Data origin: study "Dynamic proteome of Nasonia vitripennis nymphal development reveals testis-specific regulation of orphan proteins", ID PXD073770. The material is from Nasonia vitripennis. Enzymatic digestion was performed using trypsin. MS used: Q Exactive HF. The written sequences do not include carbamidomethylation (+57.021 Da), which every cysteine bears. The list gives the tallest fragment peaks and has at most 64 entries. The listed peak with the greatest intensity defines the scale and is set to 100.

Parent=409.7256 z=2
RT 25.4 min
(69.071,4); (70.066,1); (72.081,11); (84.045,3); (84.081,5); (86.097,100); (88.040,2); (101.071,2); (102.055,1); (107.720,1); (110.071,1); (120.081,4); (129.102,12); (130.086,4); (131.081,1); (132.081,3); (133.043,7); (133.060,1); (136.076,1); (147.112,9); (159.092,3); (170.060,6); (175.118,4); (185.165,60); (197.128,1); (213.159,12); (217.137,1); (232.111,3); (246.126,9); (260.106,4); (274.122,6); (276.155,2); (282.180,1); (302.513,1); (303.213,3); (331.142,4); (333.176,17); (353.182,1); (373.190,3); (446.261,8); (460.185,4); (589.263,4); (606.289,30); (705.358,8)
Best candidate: IVCIGEK
Estimated probability: 99%
Next best: -
Chemical formula: C35H63N9O11S; Theoretical neutral mass: 817.4368 Da; Precursor mass error: -0.2 ppm; Explained intensity: 88%; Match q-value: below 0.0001; Species: Nasonia vitripennis; Order taken from the database: none
Fragment annotation:
mz,ion
72.081,imm. V
84.045,imm. E-H2O
84.081,imm. K-NH3
86.097,imm. L/I
102.055,imm. E
129.102,y1-H2O+
130.086,y1-NH3+
133.043,imm. C(cam)
147.112,y1+
185.165,a2+
213.159,b2+
232.111,internal-VC-CO
246.126,internal-CI-CO
260.106,internal-VC
274.122,internal-CI
276.155,y2+
331.142,internal-CIG
333.176,y3+
353.182,y6++
373.190,b3+
446.261,y4+
460.185,internal-CIGE
589.263,y5-NH3+
606.289,y5+
705.358,y6+